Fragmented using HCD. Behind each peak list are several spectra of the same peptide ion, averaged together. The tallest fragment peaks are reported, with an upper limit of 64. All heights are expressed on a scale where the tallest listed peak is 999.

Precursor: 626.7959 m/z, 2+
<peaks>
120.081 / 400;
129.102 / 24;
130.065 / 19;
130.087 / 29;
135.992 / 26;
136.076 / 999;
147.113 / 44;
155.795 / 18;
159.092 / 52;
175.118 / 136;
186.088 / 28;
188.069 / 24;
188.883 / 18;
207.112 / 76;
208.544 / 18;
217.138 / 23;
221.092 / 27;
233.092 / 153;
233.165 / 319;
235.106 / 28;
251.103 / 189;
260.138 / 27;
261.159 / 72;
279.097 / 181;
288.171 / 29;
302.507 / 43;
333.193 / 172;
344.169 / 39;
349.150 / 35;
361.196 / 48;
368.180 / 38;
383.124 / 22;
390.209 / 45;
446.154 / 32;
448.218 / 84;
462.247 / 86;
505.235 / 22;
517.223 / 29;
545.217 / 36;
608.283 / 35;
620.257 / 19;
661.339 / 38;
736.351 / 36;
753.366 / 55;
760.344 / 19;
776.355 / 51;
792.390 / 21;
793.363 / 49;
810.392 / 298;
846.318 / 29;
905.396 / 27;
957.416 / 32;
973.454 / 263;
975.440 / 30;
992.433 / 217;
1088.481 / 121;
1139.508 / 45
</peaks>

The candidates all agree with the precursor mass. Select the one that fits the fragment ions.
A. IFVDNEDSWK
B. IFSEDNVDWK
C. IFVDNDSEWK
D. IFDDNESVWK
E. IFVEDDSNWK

Answer: B, IFSEDNVDWK. Per candidate, the matched b and y ions number 5 for A, 9 for B, 6 for C, 5 for D and 5 for E.

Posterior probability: 0.99
Peak annotations:
y1	147.113
y2	333.193
y3	448.218
y5	661.339
y6	776.355
y7	905.396
y8	992.433
y9	1139.508
b2	261.159
y1-18	129.102
y1-17	130.087
b9-18	1088.481
a2	233.165
SEDN internal	446.154
imm(F)	120.081
imm(W)	159.092